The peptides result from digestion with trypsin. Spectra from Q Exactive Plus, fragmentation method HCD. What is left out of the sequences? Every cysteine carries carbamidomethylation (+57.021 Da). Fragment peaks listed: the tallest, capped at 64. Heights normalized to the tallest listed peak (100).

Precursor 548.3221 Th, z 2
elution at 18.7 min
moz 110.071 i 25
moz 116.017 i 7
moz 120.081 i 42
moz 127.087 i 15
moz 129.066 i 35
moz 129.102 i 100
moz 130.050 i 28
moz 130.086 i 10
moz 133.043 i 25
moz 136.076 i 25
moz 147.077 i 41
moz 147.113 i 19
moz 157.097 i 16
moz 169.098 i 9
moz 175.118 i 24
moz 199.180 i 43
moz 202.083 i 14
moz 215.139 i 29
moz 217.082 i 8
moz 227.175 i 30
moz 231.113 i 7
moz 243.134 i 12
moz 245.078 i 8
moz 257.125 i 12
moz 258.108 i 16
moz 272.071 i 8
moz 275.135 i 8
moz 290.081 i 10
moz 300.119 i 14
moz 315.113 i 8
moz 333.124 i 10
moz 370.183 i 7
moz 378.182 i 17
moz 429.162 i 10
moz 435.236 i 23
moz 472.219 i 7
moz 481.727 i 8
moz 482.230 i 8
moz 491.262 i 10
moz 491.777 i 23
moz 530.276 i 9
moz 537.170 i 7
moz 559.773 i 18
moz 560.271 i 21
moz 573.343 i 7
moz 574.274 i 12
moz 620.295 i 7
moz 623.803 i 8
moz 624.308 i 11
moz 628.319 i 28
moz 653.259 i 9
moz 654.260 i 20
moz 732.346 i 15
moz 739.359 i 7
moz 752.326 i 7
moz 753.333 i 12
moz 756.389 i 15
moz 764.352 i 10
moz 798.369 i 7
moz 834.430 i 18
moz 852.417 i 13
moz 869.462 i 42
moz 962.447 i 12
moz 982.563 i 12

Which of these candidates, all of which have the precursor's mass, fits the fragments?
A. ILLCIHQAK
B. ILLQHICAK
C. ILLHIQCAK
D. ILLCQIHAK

Answer: B, ILLQHICAK.

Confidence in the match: high
Marked peaks: y1 at 147.11; y3 at 378.18; y4 at 491.26; y5 at 628.32; y6 at 756.39; y7 at 869.46; y7^2+ at 435.24; y8 at 982.56; y8^2+ at 491.78; b2 at 227.18; y1-18 at 129.10; y1-17 at 130.09; y6-17 at 739.36; y6-17^2+ at 370.18; a2 at 199.18; imm. H at 110.07; imm. C(cam) at 133.04